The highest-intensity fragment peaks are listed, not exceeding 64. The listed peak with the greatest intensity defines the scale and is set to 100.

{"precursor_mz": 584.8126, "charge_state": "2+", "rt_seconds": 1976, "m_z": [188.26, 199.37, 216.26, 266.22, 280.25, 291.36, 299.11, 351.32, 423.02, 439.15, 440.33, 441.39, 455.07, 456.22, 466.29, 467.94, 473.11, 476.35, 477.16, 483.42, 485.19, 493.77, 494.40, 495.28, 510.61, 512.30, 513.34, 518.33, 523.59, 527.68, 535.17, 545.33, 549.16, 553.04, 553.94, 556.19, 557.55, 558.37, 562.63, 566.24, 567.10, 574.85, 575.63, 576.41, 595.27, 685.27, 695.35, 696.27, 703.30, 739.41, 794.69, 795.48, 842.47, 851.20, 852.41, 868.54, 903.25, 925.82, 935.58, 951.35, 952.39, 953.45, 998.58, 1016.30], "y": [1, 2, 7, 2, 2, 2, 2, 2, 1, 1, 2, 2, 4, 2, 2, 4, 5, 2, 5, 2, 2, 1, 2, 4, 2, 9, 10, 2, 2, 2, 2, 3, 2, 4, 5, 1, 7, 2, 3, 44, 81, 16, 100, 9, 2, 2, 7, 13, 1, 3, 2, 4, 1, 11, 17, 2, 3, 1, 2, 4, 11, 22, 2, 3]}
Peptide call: NTTGVTEEALK[Label:13C(6)] (0.99)
Chemical formula: C42[13C]6H83N13O20; Calculated mass: 1167.6079 Da; Precursor error: +2.4 ppm; Share of listed intensity explained: 38%; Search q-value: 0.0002; Protein: Spectrin alpha chain, non-erythrocytic 1 (Sptan1, P16546); Location: 2316-2326; Species: Mus musculus; Observed mass: 1167.611 Da
Marked peaks:
299.11	b3-H2O
455.07	b5-H2O
466.29	y4
473.11	b5
477.16	y9++
575.63	precursor-H2O++
696.27	y6
795.48	y7
852.41	y8
903.25	b9
953.45	y9
998.58	b10-H2O
1016.30	b10

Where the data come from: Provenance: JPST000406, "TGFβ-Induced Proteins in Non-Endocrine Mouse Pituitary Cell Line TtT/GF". This sample is of Mus musculus origin. Sample details: strain: TtT/GF; material: cultured cells; silac mix: vehicle (light) and SB431542 TGFβ receptor I inhibitor (heavy); fraction: fraction 4. Proteins were subjected to digestion with trypsin. Acquisition instrument: LTQ Orbitrap. Fragment m/z values are accurate only to about 0.5.